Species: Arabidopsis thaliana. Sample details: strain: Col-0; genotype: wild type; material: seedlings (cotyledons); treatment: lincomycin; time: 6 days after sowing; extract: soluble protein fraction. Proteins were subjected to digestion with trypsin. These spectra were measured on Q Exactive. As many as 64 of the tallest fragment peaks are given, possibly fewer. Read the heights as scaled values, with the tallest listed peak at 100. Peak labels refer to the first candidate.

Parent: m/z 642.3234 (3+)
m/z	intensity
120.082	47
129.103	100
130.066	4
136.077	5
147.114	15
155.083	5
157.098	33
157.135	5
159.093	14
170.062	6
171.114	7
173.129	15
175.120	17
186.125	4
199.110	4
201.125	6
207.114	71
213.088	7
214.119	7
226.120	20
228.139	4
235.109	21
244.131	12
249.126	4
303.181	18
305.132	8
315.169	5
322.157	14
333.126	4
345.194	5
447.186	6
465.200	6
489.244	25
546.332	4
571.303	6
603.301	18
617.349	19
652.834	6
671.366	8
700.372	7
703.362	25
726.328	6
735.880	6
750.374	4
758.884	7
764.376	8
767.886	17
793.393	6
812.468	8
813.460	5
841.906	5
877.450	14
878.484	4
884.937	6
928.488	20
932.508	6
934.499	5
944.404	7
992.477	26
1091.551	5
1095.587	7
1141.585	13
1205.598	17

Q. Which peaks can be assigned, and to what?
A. {"175.120": "y1", "303.181": "y2", "489.244": "y4", "764.376": "y6", "877.450": "y7", "992.477": "y8", "1091.551": "y9", "1205.598": "y10", "603.301": "y10(2+)", "652.834": "y11(2+)", "703.362": "y12(2+)", "767.886": "y13(2+)", "884.937": "y15(2+)", "157.098": "b2", "244.131": "b3", "700.372": "y6-CH4SO", "813.460": "y7-CH4SO", "928.488": "y8-CH4SO", "571.303": "y10-CH4SO(2+)", "671.366": "y12-CH4SO(2+)", "735.880": "y13-CH4SO(2+)", "758.884": "y13-H2O(2+)", "226.120": "b3-H2O", "129.103": "a2", "173.129": "int(TV-CO)", "186.125": "int(KG)", "201.125": "int(TV)", "207.114": "int(SF-CO)", "214.119": "int(VN)", "235.109": "int(SF)", "315.169": "int(TVN)", "465.200": "int(SFET)", "120.082": "immonium F"}

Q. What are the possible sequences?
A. GVSFETVNVDLM[Oxidation]KGEQR - secure

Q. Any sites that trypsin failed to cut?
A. 1, located after K13.

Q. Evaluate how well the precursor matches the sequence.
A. The error is +6.4 ppm, given a calculated m/z of 642.3193.

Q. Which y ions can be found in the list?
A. y1, y2, y4, y6, y7, y8, y9, y10, y11, y12, y13 and y15.